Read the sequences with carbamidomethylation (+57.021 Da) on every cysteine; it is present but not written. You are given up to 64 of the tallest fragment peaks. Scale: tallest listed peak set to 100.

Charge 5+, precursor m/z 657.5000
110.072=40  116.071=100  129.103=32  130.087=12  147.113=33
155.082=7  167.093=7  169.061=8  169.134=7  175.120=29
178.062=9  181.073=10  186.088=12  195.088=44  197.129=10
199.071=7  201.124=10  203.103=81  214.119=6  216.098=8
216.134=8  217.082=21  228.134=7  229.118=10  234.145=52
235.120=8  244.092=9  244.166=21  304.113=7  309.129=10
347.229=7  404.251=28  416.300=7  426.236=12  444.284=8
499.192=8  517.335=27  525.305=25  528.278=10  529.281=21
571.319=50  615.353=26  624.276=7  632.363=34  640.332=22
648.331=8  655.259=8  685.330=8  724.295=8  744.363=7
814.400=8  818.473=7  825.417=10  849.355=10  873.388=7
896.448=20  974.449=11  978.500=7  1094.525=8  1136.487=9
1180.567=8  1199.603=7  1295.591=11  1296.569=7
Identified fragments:
147.113: y1
234.145: y2
347.229: y3
404.251: y4
517.335: y5
632.363: y6
818.473: y8
978.500: y9
1180.567: y11
1295.591: y12
214.119: b2
624.276: b6
129.103: y1-H2O
130.087: y1-NH3
216.134: y2-H2O
309.129: int. NGH
110.072: imm H
Interpretation: VNGHSEETSQSPNRTEPHDSDCSVDLGISK selected as M+1
Assignment confidence: 90%
Elemental formula: C131H208N42O55S
Matched intensity: 30%
Taxon: Homo sapiens
Observed mass: 3282.464 Da (M+1 peak)
Order not shown by the fragments: V1-N2, G3-E6, E7-H18, S20-D21, S23-V24

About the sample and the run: Organism(s): Homo sapiens. Sample details: strain: HEK293T; material: cells; method: Q Exactive, data-dependent MS/MS. The protease here was trypsin. Fragment ions were generated by HCD.